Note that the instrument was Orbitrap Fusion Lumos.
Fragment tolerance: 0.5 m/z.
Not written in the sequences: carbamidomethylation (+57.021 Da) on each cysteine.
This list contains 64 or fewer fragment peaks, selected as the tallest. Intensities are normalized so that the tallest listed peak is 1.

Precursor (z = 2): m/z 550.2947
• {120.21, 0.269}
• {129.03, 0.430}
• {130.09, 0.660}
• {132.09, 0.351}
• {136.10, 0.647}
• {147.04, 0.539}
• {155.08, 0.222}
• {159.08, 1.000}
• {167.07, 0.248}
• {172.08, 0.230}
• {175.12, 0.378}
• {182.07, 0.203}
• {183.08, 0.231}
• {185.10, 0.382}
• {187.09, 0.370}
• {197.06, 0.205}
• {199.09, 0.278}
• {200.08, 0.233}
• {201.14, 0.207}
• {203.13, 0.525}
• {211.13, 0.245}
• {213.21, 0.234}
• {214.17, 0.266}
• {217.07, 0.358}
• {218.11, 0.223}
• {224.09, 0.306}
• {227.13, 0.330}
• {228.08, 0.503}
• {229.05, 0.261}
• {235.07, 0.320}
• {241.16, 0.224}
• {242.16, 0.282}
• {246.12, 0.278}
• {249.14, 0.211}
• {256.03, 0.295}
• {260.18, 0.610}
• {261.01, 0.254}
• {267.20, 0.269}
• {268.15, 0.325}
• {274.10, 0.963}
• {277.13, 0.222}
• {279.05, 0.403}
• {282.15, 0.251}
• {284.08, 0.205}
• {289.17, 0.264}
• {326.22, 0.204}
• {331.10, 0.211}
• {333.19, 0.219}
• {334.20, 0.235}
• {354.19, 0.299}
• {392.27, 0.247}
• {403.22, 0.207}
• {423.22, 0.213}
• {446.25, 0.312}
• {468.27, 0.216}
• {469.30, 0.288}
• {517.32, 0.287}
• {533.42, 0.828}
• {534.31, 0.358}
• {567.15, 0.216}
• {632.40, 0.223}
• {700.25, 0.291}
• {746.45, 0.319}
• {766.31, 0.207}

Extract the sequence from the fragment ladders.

The precursor appears at m/z 550.2947 with charge 2+; its neutral mass is 1098.575 Da.

From a start of water plus a proton (19.018), the y ions read from the C-terminal end:
y1 147.04: +128.02 = K/Q
y2 260.18: +113.14 = L/I
y3 446.25: +186.07 = W
y4 533.42: +87.17 = S
y5 632.40: +98.98 = V
y6 746.45: +114.05 = N
Remainder from the last y ion to MH+: 353.13 = a gap of unknown composition

b-ion ladder, read starting at the N-terminus, from a single proton (1.007):
b? 241.16: +240.15 = a gap of unknown composition
b? 354.19: +113.03 = L/I
b? 468.27: +114.08 = N

Partial sequence: {240.15}LNVSWL(K/Q). Leu and Ile weigh the same, so both are written L.

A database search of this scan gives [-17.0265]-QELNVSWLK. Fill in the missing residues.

- [-17.0265]-QE: calculated 240.075, observed 240.15
The whole peptide comes to 1098.571 Da, against 1098.575 measured.

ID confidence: secure, 99%
Identified fragments: 147.04 -> y1, 260.18 -> y2, 446.25 -> y3, 533.42 -> y4, 267.20 -> y4^2, 632.40 -> y5, 746.45 -> y6, 241.16 -> b2, 354.19 -> b3, 468.27 -> b4, 129.03 -> y1-18, 242.16 -> y2-18, 224.09 -> b2-17, 326.22 -> a3, 159.08 -> immonium W, 534.31 -> y4 13C